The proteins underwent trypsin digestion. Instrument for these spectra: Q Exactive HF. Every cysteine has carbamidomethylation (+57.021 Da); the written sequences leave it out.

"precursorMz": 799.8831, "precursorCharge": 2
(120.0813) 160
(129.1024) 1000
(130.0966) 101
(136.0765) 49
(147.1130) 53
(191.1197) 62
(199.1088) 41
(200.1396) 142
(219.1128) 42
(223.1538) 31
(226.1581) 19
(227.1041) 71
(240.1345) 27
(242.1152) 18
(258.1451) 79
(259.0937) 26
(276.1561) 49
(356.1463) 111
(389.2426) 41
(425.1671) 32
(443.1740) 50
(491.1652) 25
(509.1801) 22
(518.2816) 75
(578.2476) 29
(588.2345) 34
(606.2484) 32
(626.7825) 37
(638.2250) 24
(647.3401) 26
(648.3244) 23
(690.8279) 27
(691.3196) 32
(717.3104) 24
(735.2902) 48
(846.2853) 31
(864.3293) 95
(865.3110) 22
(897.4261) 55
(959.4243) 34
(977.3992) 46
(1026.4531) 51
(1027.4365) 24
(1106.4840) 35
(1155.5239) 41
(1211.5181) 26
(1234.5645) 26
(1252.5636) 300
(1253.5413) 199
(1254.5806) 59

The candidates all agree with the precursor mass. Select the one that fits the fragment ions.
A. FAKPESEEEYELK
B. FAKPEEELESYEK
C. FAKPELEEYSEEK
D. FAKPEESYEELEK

FAKPEESYEELEK, candidate D. b and y ions matched in the spectrum: 9 for A, 10 for B, 9 for C and 12 for D.

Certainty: 99%
Peak identities:
120.0813	Imm-F
129.1024	y1-H2O
136.0765	Imm-Y
147.1130	y1
191.1197	a2
219.1128	b2
258.1451	y2-H2O
276.1561	y2
356.1463	int. PEE
389.2426	y3
443.1740	int. PEES
518.2816	y4
578.2476	y9(2+)
626.7825	y10(2+)
690.8279	y11(2+)
897.4261	y7
1026.4531	y8
1155.5239	y9
1234.5645	y10-H2O
1252.5636	y10